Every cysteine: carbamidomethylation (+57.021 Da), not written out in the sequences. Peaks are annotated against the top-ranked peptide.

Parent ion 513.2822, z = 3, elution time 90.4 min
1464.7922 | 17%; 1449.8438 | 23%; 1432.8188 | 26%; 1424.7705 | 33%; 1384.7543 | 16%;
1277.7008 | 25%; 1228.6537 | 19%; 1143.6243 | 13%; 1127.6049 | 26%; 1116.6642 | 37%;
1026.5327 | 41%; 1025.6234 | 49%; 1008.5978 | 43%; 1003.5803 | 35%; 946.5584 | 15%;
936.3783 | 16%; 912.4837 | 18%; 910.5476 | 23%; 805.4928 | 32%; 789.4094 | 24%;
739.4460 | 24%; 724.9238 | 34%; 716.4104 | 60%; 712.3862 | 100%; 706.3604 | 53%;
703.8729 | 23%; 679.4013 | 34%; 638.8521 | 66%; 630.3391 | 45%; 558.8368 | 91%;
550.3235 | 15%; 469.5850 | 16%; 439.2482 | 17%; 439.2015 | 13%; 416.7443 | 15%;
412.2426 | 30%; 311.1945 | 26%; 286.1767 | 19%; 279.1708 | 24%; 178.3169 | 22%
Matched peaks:
  279.1708 y2
  311.1945 c2
  412.2426 c3
  416.7443 b8^2
  439.2015 y3
  550.3235 b11^2
  558.8368 c11^2
  630.3391 b12^2
  638.8521 c12^2
  679.4013 c6
  703.8729 b13^2
  706.3604 y6
  712.3862 c13^2
  789.4094 z7
  946.5584 c9
  1003.5803 c10
  1116.6642 c11
  1127.6049 z11
  1143.6243 y11
  1228.6537 z12
  1384.7543 z13
Top candidate: HRTVPAAVPGICFL
Estimated probability: 99%
Mods: only the fixed ones
Error: +0.8 ppm
Cleavages seen: 11 of 13
Protein match: Fructose-bisphosphate aldolase B (ALDOB, P05062)
Protein's organism: Homo sapiens
Measured neutral mass: 1536.825 Da
Order not shown by the fragments: V4-A6

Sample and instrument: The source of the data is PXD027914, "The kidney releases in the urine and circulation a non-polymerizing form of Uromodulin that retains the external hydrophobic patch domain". The origin of the sample is Homo sapiens. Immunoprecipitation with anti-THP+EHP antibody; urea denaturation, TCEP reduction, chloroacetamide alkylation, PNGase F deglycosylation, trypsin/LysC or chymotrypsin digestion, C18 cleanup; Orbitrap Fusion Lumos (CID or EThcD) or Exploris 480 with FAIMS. Sample details: method: Orbitrap Fusion Lumos, chymotrypsin digest, EThcD. Cleavage enzyme: chymotrypsin. The fragments were produced by EThcD.